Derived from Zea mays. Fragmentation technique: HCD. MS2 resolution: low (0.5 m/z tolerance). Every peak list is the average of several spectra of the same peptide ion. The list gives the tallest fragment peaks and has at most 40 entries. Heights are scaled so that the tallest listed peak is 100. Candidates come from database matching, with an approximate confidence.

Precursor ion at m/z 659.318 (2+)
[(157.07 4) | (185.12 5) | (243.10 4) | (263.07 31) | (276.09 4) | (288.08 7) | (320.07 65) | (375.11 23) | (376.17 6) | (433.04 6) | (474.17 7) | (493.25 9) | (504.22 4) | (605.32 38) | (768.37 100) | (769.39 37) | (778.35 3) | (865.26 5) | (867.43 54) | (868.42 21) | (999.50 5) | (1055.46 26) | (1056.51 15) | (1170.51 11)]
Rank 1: FDGMVYLYPGR [confident]
Mods: none | Chemical formula: C62H88N14O16S | Bonds covered: 6 of 10 | Order taken from the database: L7-R11
Ions assigned:
768.37: y(6)
320.07: b(3)
867.43: y(7)
605.32: y(5)
769.39: y(6) isotope
263.07: b(2)
1055.46: y(9)
868.42: y(7) isotope
1056.51: y(9) isotope
1170.51: y(10)
474.17: y(4)-18
433.04: b(4)-18
157.07: y(1)-18